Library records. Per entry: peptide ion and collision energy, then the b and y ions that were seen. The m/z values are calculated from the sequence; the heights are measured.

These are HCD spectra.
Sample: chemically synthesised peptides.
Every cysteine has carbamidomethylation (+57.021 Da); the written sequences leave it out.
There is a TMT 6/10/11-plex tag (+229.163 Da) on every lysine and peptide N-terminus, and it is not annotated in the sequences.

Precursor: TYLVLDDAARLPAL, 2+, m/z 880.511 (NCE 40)
132.1019,"1" y1;203.1390,"7" y2;
300.1918,"52" y3;331.2179,"98" b1;
413.2758,"10" y4;494.2812,"98" b2;
569.3770,"7" y5;607.3653,"100" b3;
640.4141,"6" y6;674.3771,"16" b10^2+;
706.4337,"76" b4;711.4512,"83" y7;
715.4061,"2" y13^2+;730.9192,"1" b11^2+;
779.4456,"2" b12^2+;814.9641,"1" b13^2+;
819.5178,"14" b5;826.4781,"50" y8;
934.5447,"16" b6;941.5051,"11" y9;
1049.5717,"24" b7;1054.5891,"13" y10;
1120.6088,"8" b8;1153.6576,"12" y11;
1191.6459,"8" b9;1266.7416,"7" y12;
1429.8049,"6" y13

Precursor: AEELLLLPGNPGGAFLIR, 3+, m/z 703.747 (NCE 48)
175.1190,"20" y1;288.2030,"4" y2;
301.2073,"10" b1;401.2871,"4" y3;
415.7478,"1" y8^2+;548.3555,"5" y4;
559.2925,"97" b3;619.3926,"2" y5;
672.3766,"100" b4;676.4141,"7" y6;
733.4355,"12" y7;785.4606,"55" b5;
830.4883,"25" y8;898.5447,"9" b6;
944.5312,"2" y9;1001.5527,"6" y10;
1098.6055,"13" y11

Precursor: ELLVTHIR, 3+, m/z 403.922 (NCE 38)
175.1190,"26" y1;213.1346,"18" y3^2+;
263.6584,"6" y4^2+;288.2030,"21" y2;
359.2128,"74" b1;425.2619,"25" y3;
472.2969,"100" b2;526.3096,"42" y4;
585.3809,"46" b3;625.3780,"12" y5;
684.4493,"5" b4;738.4621,"1" y6

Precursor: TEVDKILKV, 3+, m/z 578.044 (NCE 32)
331.2179,"5" b1;460.2605,"8" b2;
475.3441,"6" y2;516.3105,"9" b5^2+;
529.8887,"100" y5^2+;572.8525,"12" b6^2+;
587.4022,"6" y6^2+;588.4282,"9" y3;
629.3946,"10" b7^2+;636.9364,"12" y7^2+;
674.3558,"36" b4;701.4577,"7" y8^2+

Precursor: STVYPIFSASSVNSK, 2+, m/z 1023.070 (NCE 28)
317.2022,"10" b1;376.2757,"10" y1;
418.2499,"18" b2;463.3078,"10" y2;
517.3184,"62" b3;577.3507,"17" y3;
676.4191,"5" y4;680.3817,"100" b4;
683.3824,"3" y11^2+;763.4511,"8" y5;
764.9141,"7" y12^2+;777.4344,"3" b5;
850.4832,"9" y6;890.5185,"12" b6;
921.5203,"7" y7;1008.5523,"17" y8;
1037.5869,"9" b7;1124.6189,"4" b8;
1155.6207,"11" y9;1195.6560,"2" b9;
1268.7048,"2" y10;1282.6881,"2" b10;
1365.7576,"39" y11;1468.7885,"2" b12;
1528.8209,"9" y12;1582.8314,"1" b13;
1627.8893,"1" y13

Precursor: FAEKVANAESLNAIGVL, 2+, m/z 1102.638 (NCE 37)
231.1703,"2" y2;377.2386,"7" b1;
448.2757,"4" b2;577.3184,"5" b3;
645.3845,"14" b8^2+;709.9058,"42" b9^2+;
753.4219,"58" b10^2+;809.9639,"28" b11^2+;
866.9854,"100" b12^2+;902.5039,"48" b13^2+;
934.5762,"6" b4;959.0460,"5" b14^2+;
987.5566,"5" b15^2+;1033.6447,"5" b5;
1104.6818,"4" b6;1218.7247,"4" b7;
1289.7618,"3" b8;1418.8044,"3" b9;
1505.8364,"2" b10;1732.9634,"1" b12

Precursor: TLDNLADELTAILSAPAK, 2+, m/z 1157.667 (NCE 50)
331.2179,"53" b1;376.2757,"33" y1;
444.3019,"22" b2;447.3128,"9" y2;
544.3656,"28" y3;559.3289,"100" b3;
615.4027,"5" y4;673.3718,"69" b4;
702.4348,"3" y5;786.4559,"22" b5;
857.4930,"11" b6;972.5200,"34" b7;
1101.5625,"15" b8;1214.6466,"4" b9

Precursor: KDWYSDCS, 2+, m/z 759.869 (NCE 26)
266.0805,"7" y2;381.1075,"2" y3;
468.1395,"3" y4;526.3025,"17" b4^2+;
569.8185,"10" b5^2+;587.4281,"4" b1;
627.3320,"100" b6^2+;631.2028,"2" y5;
702.4550,"17" b2;707.3473,"22" b7^2+;
817.2821,"4" y6;888.5344,"2" b3;
1051.5977,"3" b4;1138.6298,"2" b5;
1253.6566,"2" b6

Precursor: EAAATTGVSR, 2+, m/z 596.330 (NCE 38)
175.1190,"100" y1;262.1510,"72" y2;
359.2128,"67" b1;418.2408,"14" y4;
430.2499,"35" b2;501.2870,"41" b3;
519.2885,"7" y5;572.3242,"49" b4;
620.3362,"16" y6;673.3718,"38" b5;
691.3734,"24" y7;762.4105,"39" y8;
774.4195,"19" b6;831.4410,"93" b7;
833.4476,"73" y9;930.5094,"34" b8;
1017.5414,"28" b9